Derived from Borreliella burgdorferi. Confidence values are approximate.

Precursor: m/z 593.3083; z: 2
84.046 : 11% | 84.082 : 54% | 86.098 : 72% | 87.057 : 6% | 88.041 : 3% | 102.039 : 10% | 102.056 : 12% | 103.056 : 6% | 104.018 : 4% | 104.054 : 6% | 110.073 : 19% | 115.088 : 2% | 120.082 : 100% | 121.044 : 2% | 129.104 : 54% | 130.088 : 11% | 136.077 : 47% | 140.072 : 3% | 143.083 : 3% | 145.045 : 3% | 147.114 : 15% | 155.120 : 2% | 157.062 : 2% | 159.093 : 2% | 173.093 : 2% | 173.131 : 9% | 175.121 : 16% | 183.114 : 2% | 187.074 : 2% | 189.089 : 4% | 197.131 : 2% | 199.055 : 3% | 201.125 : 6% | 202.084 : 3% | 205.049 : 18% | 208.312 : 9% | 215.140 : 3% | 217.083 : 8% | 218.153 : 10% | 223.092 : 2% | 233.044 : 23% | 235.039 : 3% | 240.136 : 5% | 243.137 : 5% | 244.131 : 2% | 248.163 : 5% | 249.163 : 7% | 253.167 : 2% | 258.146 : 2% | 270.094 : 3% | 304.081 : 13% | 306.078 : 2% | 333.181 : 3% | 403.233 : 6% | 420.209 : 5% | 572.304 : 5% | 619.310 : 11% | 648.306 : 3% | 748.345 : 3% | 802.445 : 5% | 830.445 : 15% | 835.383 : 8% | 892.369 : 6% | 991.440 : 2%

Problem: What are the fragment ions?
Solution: 147.114 [y1]; 218.153 [y2]; 333.181 [y3]; 420.209 [y4]; 619.310 [y6]; 140.072 [b1]; 129.104 [y1-18]; 130.088 [y1-17]; 201.125 [y2-17]; 84.046 [imm Q-17]; 84.082 [imm K-17]; 86.098 [imm L/I]

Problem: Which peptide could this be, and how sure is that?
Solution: (ac)-PVSQLQASN(deam)AK [confident]

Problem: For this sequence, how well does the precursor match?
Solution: theoretical_mz=593.3091; error=-1.4 ppm.

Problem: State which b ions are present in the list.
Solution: b1.

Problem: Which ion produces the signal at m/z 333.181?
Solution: Identity of m/z 333.181: y3 - the last 3 residues (NAK), charge 1+.

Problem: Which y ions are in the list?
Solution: y1, y2, y3, y4 and y6.